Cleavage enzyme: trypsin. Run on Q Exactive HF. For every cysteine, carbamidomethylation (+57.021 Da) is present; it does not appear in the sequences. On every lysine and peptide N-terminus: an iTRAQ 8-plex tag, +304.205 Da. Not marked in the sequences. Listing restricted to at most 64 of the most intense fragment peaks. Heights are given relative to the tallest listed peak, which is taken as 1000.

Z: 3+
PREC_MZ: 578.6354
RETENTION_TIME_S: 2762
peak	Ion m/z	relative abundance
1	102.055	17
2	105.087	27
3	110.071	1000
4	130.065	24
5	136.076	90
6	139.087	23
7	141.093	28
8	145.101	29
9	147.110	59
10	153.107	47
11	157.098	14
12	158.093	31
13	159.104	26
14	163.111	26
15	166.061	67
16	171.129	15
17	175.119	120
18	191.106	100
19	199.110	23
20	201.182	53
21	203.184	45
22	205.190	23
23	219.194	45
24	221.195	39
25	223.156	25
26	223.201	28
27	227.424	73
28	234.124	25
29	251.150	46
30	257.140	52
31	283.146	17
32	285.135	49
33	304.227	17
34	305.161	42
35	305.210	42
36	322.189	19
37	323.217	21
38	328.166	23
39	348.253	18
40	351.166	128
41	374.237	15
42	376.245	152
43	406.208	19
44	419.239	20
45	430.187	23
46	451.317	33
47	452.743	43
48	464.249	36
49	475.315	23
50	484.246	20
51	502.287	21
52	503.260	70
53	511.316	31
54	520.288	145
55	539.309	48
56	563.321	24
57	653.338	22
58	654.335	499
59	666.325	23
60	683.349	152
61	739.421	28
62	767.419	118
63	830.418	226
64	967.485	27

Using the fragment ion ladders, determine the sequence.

Converting the precursor at m/z 578.6354 (3+) to neutral mass gives 1732.884 Da.

We read the y series from the C-terminus, starting from water plus a proton (19.018):
y1 175.119: +156.101 = R
y2 322.189: +147.070 = F
y4 520.288: +198.099 = a gap (could be P + T, in either order)
y5 683.349: +163.061 = Y
y6 830.418: +147.069 = F
y7 967.485: +137.067 = H
What remains between the final y ion and the whole peptide (MH+)? 766.41 = a gap that this step does not resolve

b fragments, read from the N-terminus, starting with one proton (1.007):
b1 376.245: +375.238 = A with the terminal +304.21
b2 539.309: +163.064 = Y
b3 654.335: +115.026 = D
b4 767.419: +113.084 = L/I

Partial sequence: AYDLHFY<gap 198.099>FR. I and L are not distinguished.

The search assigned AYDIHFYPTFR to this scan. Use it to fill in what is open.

PT weighs 198.100, for the gap of 198.099.
Whole peptide: calculated 1732.888 Da, measured 1732.884.

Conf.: 99%
Ion assignments:
110.071: imm. H
136.076: imm. Y
158.093: y1-NH3
175.119: y1
223.156: internal-IH-CO
251.150: internal-IH
257.140: internal-HF-CO
285.135: internal-HF
305.161: y2-NH3
305.210: whole tag
322.189: y2
348.253: a1
376.245: b1
406.208: y3-NH3
452.743: b5++
484.246: y7++
502.287: y4-H2O
503.260: y4-NH3
511.316: a2
520.288: y4
539.309: b2
654.335: b3
666.325: y5-NH3
683.349: y5
767.419: b4
830.418: y6
967.485: y7